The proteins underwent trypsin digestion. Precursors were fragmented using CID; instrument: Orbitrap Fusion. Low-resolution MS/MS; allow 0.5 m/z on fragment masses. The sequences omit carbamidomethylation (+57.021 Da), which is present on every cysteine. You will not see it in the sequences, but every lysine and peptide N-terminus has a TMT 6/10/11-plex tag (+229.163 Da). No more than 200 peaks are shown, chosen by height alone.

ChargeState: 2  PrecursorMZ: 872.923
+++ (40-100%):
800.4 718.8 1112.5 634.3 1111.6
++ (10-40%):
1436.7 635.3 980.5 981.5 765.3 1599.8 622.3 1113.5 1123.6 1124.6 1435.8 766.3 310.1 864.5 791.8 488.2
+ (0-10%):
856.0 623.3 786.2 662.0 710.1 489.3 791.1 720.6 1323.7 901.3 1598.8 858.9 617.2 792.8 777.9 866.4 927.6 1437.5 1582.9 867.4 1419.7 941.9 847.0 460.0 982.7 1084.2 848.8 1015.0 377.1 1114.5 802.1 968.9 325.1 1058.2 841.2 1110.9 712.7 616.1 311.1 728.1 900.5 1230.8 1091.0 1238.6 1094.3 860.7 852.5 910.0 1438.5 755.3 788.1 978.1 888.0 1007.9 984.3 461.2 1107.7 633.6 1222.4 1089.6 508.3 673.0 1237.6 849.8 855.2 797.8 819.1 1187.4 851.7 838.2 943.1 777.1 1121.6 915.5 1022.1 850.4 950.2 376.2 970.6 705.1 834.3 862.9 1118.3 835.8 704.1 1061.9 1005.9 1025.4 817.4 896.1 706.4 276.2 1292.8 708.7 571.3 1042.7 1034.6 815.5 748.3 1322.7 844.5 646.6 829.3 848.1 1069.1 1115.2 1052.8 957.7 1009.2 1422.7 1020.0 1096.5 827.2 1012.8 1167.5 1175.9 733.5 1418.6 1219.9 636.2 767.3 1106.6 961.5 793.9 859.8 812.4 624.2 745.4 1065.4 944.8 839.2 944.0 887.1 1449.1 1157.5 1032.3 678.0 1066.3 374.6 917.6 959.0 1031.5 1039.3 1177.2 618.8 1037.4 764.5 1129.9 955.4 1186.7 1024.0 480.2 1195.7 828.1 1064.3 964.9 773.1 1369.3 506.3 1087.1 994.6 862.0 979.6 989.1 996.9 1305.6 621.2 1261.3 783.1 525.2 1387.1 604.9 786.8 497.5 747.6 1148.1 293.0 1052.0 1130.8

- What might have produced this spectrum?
  #1 FMNPFNMPNLYQ (0.99)

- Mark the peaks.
  y2+ (310.1); b2+ (508.3); b3+ (622.3); b3+ isotope (623.3); y5+ (634.3); y5+ isotope (635.3); y6+ (765.3); y6+ isotope (766.3); b5+ (866.4); b6+ (980.5); b7+ (1111.6); y9+ (1123.6); y10+ (1237.6); b10+ (1435.8); b11+ (1598.8)